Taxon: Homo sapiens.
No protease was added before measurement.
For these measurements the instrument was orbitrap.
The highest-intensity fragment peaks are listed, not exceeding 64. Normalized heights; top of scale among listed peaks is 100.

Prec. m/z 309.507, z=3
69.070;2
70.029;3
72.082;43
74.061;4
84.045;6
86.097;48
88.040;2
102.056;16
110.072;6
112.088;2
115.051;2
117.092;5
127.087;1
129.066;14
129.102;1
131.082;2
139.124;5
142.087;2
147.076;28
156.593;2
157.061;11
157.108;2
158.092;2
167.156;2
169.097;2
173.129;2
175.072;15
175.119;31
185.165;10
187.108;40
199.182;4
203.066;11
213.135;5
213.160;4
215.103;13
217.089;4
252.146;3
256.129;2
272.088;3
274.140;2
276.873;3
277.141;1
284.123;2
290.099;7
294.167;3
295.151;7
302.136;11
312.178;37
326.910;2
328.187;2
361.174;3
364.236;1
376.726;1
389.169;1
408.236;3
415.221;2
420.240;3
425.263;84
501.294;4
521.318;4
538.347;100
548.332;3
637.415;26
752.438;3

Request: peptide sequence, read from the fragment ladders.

For precursor m/z 309.507 and charge 3+: neutral mass 925.499 Da.

y ladder from the C-terminus, baseline water + proton = 19.018:
y1 175.119: +156.101 = R
y2 312.178: +137.059 = H
y3 425.263: +113.085 = L/I
y4 538.347: +113.084 = L/I
y5 637.415: +99.068 = V
y6 752.438: +115.023 = D
MH+ - last y ion: 174.07 = tentatively S + S

Start at 1.007 (a proton) and follow the b series from the N-terminus:
b2 175.072: +174.065 = a gap that fits A + C, or S + S (order open)
b3 290.099: +115.027 = D
b4 389.169: +99.070 = V

These singly charged ions give only part of the sequence: <gap 174.065>DVLLHR. I and L are not distinguished.

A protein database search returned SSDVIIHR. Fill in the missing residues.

174.065: SS, 174.064 by calculation
Peptide mass: 925.498 Da (calculated).

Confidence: very high
Peak identities: 538.35 = y4, 425.26 = y3, 86.10 = imm L/I, 72.08 = imm V, 187.11 = internal DV-28, 312.18 = y2, 175.12 = y1, 147.08 = a2, 637.42 = y5, 175.07 = b2, 215.10 = internal DV, 302.14 = internal SDV, 203.07 = internal SD, 157.06 = b2-18, 185.17 = internal VI-28, 295.15 = y2-17, 290.10 = b3, 110.07 = imm H, 213.14 = y3(2+), 521.32 = y4-17, 213.16 = internal VI, 294.17 = y2-18, 272.09 = b3-18, 420.24 = y7(2+), 408.24 = y3-17, 752.44 = y6, 361.17 = a4, 158.09 = y1-17, 328.19 = internal DVI, 112.09 = imm R-17, 284.12 = internal SDV-18, 157.11 = y1-18, 88.04 = imm D, 156.59 = y2(2+), 415.22 = internal SDVI, 376.73 = y6(2+), 389.17 = b4, 364.24 = internal IIH